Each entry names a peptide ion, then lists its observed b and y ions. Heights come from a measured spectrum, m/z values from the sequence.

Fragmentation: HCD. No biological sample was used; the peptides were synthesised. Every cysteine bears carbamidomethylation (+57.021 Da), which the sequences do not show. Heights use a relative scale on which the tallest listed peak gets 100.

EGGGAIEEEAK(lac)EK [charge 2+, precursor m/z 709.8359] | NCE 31
147.113	46	y1
187.071	14	b2
276.155	19	y2
301.114	10	b4
372.151	40	b5
403.201	1	y6++
476.271	30	y3
485.235	7	b6
524.264	9	y8++
547.309	27	y4
572.262	7	b11++
614.278	6	b7
645.315	1	y12++
676.351	23	y5
743.321	2	b8
805.394	42	y6
872.363	1	b9
934.436	100	y7
943.400	1	b10
1047.520	48	y8
1118.558	7	y9
1175.579	10	y10
1232.600	1	y11

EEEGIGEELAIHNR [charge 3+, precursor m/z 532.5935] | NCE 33
175.119	50	y1
213.614	4	y3++
259.092	20	b2
270.156	8	y4++
289.162	24	y2
305.675	11	y5++
362.217	18	y6++
426.221	69	y3
426.738	13	y7++
491.259	11	y8++
519.770	92	y9++
539.305	64	y4
576.312	5	y10++
604.823	19	y11++
610.342	100	y5
669.344	7	y12++
723.426	52	y6
852.469	40	y7
981.511	8	y8
1038.533	40	y9

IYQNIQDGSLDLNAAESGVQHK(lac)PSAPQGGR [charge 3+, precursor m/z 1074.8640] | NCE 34
175.119	23	y1
277.155	11	b2
289.162	5	y3
405.213	9	b3
514.273	29	y5
519.256	17	b4
585.310	7	y6
632.340	9	b5
739.379	6	y14++
769.395	100	y8
839.419	6	y16++
932.447	5	b8
969.511	25	y9
988.501	7	y19++
1102.556	6	y21++
1106.570	14	y10
1174.583	10	y23++
1232.097	15	y24++
1234.629	16	y11
1390.719	6	y13
1474.717	9	b13
1477.751	12	y14
1606.793	7	y15
1677.830	6	y16